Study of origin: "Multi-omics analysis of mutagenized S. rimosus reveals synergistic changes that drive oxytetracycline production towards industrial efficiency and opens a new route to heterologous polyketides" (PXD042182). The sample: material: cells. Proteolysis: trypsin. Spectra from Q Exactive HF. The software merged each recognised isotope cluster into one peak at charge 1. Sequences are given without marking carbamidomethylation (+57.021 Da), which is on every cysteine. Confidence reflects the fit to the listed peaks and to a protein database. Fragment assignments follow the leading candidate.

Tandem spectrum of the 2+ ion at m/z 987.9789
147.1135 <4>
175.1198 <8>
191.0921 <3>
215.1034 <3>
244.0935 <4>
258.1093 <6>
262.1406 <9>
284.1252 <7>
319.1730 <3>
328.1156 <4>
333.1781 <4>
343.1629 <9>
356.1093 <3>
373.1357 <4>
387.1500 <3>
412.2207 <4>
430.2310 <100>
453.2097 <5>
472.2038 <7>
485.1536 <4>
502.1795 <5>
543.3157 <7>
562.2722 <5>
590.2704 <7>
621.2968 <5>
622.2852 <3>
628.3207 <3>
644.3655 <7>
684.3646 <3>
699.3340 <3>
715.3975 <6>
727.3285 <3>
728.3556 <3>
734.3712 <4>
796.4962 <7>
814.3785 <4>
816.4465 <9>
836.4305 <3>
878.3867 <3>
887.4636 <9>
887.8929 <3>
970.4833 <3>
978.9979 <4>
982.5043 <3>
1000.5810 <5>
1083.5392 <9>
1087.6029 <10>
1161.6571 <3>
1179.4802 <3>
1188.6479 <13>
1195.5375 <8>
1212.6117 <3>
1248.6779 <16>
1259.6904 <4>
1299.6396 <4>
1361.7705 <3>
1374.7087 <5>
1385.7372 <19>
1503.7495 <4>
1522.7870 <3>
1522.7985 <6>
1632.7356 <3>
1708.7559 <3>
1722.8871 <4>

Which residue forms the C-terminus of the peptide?
Residue: lysine (K).

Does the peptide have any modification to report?
No, there is none to report.

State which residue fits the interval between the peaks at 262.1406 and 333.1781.
A difference of 71.0375 is observed; it matches alanine (A), residue mass 71.0371.

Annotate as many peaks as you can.
y1 147.1135 | b2 215.1034 | DQ internal 244.0935 | QE internal 258.1093 | y2 262.1406 | PAD internal 284.1252 | y3 333.1781 | b3 343.1629 | DQE internal 373.1357 | QEE internal 387.1500 | y4-H2O 412.2207 | y4 430.2310 | b4 472.2038 | DQEE internal 502.1795 | y5 543.3157 | y6 644.3655 | y7 715.3975 | y8 816.4465 | y10 1000.5810 | y11 1087.6029 | y12 1188.6479 | y13 1259.6904 | y14 1374.7087 | y15 1503.7495

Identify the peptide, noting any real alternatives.
VDQEEDATSLATATIPADK
Confidence: very strong, 99%

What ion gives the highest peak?
You are looking at y4 at m/z 430.2310, which corresponds to the last 4 residues (PADK), charge 1+.

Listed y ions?
y1, y2, y3, y4, y5, y6, y7, y8, y10, y11, y12, y13, y14 and y15.

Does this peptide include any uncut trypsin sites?
The peptide contains none.

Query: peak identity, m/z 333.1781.
The annotation at m/z 333.1781 is y3, which stands for the last 3 residues (ADK), charge 1+.